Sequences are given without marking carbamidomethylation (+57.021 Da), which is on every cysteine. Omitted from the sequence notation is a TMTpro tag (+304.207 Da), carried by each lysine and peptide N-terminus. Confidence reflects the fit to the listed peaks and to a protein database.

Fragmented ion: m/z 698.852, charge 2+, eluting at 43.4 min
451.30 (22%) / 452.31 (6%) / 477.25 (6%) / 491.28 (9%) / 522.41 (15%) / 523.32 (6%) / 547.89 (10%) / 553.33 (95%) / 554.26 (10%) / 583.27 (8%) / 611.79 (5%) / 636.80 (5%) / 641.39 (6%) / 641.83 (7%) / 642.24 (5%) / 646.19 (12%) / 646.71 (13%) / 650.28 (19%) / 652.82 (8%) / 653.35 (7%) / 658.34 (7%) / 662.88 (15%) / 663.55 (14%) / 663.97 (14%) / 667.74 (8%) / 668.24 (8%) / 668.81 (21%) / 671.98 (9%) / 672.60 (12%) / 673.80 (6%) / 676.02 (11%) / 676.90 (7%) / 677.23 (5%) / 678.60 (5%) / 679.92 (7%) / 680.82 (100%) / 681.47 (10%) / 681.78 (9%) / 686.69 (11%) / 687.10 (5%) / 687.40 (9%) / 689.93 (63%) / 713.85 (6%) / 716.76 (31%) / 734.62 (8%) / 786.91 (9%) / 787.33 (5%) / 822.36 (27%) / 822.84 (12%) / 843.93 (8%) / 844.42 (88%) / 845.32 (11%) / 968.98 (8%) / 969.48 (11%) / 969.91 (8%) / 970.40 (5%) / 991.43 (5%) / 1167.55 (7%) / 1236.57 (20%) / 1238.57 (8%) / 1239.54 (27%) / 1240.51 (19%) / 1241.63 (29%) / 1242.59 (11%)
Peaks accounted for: y5 553.33, y6 +D 668.24, y8 +CY 991.43, b4 844.42, y6-H2O 650.28, prec-H2O++ 689.93, y5 isotope 554.26, b4 isotope 845.32
Peptide: TCYDHLAGR, probability 99%
PTMs: only the fixed ones
Elemental formula: C53[13C]7H94N16[15N]2O18S
Calculated mass: 1395.6890 Da
Matched intensity: 30%
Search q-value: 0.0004
Order not fixed by the main ion series: C2-Y3, H5-R9

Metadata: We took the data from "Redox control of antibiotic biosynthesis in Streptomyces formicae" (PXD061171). Source species: Streptomyces formicae. Sample conditions: material: whole-cell biomass; medium: SFM agar; time: 5 days growth. Proteins were digested with trypsin. Fragment spectra were generated by CID and measured on Orbitrap Eclipse. Expect fragment mass errors of up to 0.5 m/z.